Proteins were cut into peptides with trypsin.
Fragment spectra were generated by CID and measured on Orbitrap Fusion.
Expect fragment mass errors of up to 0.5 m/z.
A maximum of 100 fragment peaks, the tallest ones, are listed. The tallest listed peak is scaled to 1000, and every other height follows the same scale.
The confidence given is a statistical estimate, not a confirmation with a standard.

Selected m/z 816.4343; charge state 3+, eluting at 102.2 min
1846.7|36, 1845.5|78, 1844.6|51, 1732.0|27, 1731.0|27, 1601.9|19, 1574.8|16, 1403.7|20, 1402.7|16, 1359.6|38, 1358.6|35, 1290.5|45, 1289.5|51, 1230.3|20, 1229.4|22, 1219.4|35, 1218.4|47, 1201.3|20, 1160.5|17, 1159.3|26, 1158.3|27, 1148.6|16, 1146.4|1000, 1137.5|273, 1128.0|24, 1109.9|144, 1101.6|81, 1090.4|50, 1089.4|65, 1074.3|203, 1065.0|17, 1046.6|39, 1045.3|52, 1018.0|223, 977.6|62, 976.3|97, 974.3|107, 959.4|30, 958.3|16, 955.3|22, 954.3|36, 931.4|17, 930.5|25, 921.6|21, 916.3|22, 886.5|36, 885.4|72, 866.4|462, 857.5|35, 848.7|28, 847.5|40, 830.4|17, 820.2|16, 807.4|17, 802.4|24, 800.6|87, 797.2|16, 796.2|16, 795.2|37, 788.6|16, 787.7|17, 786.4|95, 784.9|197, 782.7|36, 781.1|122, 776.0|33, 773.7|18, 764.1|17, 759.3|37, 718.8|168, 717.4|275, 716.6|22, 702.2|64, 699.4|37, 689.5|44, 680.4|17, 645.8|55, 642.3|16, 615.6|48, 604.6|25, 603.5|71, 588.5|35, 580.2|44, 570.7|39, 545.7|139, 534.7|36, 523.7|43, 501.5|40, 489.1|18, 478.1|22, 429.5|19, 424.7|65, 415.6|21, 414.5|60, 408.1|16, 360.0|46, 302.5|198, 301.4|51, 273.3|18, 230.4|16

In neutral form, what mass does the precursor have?
Multiplying (m/z − 1.00728) by 3 gives a neutral mass of 2446.281 Da.

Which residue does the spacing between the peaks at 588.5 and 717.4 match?
The difference is 128.9, which corresponds to glutamate (E), residue mass 129.0.

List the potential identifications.
[TMT6plex]-ALSSEPAC[Carbamidomethyl]LAEIEEDK[TMT6plex]AR
Estimated probability: 0.99

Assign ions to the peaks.
301.4 [b1]; 302.5 [y3++]; 414.5 [b2]; 415.6 [b2 isotope]; 501.5 [b3]; 545.7 [y12+++ or y7++]; 588.5 [b4]; 603.5 [y3]; 604.6 [y3 isotope]; 689.5 [a5]; 699.4 [b5-H2O]; 702.2 [y10++]; 717.4 [b5]; 718.8 [y4]; 786.4 [a6]; 800.6 [b13++]; 847.5 [y5]; 866.4 [y13++]; 885.4 [b7]; 886.5 [b7 isotope]; 930.5 [y14++]; 974.3 [y15++]; 976.3 [y6]; 1018.0 [y16++]; 1074.3 [y17++]; 1101.6 [b16++]; 1137.5 [b17++]; 1358.6 [b11]; 1359.6 [b11 isotope]; 1731.0 [y13]; 1732.0 [y13 isotope]

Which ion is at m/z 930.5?
It is y14++ at m/z 930.5: the last 14 residues (EPACLAEIEEDKAR), charge 2+.

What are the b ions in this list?
b1, b2, b3, b4, b5, b7, b11, b13, b16 and b17.